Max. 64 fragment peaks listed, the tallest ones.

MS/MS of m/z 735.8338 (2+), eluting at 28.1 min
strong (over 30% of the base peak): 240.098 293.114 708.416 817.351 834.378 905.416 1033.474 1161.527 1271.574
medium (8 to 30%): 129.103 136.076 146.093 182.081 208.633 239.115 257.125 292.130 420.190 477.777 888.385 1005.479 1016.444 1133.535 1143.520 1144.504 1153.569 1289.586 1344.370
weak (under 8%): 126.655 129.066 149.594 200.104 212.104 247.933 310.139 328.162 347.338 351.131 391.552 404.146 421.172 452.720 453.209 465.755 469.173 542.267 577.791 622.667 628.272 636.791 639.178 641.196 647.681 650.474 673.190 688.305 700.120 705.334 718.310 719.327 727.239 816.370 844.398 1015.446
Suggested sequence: QQREYEAQQQY, probability 99%
Modifications: none | Formula: C62H91N19O23 | Monoisotopic mass: 1469.6535 Da | Precursor mass error: -0.3 ppm | Bond coverage: 8 of 10 | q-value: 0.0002 | Protein match: ATP-binding cassette sub-family F member 3 (ABCF3, Q9NUQ8) | Organism: Homo sapiens | Measured neutral mass: 1469.653 Da | Residues the ladder does not order: R3-E4
Peak assignments: imm. Y = 136.08; y1 = 182.08; int AQ = 200.10; b2-H2O = 239.12; b2-NH3 = 240.10; b2 = 257.13; y2-H2O = 292.13; y2-NH3 = 293.11; y2 = 310.14; int AQQ = 328.16; y3-H2O = 420.19; y3-NH3 = 421.17; b7(2+) = 453.21; b4 = 542.27; b10-NH3(2+) = 636.79; b5-NH3 = 688.31; b5 = 705.33; b6-H2O = 816.37; b6-NH3 = 817.35; b6 = 834.38; b7-NH3 = 888.39; b7 = 905.42; a8 = 1005.48; b8-H2O = 1015.45; b8-NH3 = 1016.44; b8 = 1033.47; a9 = 1133.54; b9-H2O = 1143.52; b9-NH3 = 1144.50; b9 = 1161.53; b10-H2O = 1271.57; b10 = 1289.59

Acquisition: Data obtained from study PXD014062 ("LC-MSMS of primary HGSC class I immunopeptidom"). The sample is from Homo sapiens. Conditions of this sample: material: ovarian tumor tissue; clinical group: high-grade serous ovarian carcinoma; extract: MHC class I immunoprecipitated peptides (W6/32). These are peptides measured without any protease digest. The data come from Q Exactive HF.